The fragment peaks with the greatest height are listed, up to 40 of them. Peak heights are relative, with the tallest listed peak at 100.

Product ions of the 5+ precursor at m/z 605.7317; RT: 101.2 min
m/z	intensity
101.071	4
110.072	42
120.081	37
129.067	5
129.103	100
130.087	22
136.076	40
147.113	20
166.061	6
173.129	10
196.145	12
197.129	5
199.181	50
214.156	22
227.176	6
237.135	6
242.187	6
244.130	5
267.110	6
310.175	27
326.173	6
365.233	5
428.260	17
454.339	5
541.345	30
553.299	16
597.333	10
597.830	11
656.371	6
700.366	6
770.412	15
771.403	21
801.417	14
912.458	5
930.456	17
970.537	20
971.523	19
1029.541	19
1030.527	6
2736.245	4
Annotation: imm(Q) = 101.071, imm(H) = 110.072, imm(F) = 120.081, y1-H2O = 129.103, y1-NH3 = 130.087, imm(Y) = 136.076, y1 = 147.113, a2 = 199.181, b2 = 227.176, int. VH = 237.135, int. IK = 242.187, int. DK = 244.130, int. EH = 267.110, y2 = 310.175, int. KVH = 365.233, b4 = 454.339, y5 = 553.299, y6 = 700.366, y7 = 801.417, y8-H2O = 912.458, y8 = 930.456, y9 = 1029.541, y18-H2O²⁺ = 1030.527
Peptide call: LIKVHLDKAQQNNVEHKVETFSGVYK
Estimated confidence: probable, 90%
Alternatives: none close
Chemical formula: C136H218N38O40
Precursor error: +0.9 ppm
Cleavages seen: 9 of 25
Protein match: Small ribosomal subunit protein eS7 (RPS7, P62081)
Protein positions: 153-178
Organism: Homo sapiens
Order not shown by the fragments: K3-V4, H5-K17, S22-V24

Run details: Species: Homo sapiens. Sample conditions: material: peripheral blood mononuclear cells; treatment: untreated control; extract: cytoplasmic proteins; method: LC-MS/MS, Q Exactive. The peptides result from digestion with trypsin. Ion dissociation was performed by HCD.